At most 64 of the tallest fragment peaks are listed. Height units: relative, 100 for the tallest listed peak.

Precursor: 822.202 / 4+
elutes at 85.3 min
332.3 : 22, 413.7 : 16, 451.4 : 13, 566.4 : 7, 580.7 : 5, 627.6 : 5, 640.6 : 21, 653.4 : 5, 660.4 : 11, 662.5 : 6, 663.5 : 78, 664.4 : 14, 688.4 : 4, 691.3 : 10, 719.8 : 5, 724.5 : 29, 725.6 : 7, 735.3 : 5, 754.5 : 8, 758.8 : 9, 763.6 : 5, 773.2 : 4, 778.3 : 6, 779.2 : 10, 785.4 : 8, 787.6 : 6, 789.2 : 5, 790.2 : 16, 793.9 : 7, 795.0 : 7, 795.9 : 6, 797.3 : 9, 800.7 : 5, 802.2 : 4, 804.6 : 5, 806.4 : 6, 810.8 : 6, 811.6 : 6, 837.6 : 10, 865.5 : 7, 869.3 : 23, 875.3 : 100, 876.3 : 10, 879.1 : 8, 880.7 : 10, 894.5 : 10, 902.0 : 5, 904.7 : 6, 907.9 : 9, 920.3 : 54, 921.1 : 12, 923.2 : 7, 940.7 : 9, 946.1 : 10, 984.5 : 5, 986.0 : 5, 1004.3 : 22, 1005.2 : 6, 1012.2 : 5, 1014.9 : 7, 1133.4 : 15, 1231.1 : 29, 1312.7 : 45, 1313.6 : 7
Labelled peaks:
332.3,y(3)²⁺
413.7,y(4)²⁺
451.4,y(1)
566.4,y(2)
663.5,y(3)
664.4,y(3) iso1
724.5,y(11)²⁺
797.3,b(19)³⁺
875.3,b(21)³⁺
920.3,b(13)²⁺
940.7,y(12)²⁺
946.1,b(23)³⁺
1004.3,b(15)²⁺
1231.1,b(20)²⁺
1312.7,b(21)²⁺
Sequence: THIYIQTDITGYK(tmtpro)PAPGDLAYPDK(tmtpro) (90%)
PTMs: a TMTpro tag on K13 and a TMTpro tag on K24
Chemical formula: C139[13C]14H235N31[15N]4O44
Intensity explained: 55%
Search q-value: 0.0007
Organism: Homo sapiens

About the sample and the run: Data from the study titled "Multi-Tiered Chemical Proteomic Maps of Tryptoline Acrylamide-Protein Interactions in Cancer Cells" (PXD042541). The sample was obtained from Homo sapiens. The sample: strain: Ramos; material: cells. The digestion used trypsin. Ions fragmented via CID. MS2 resolution: low (0.5 m/z tolerance).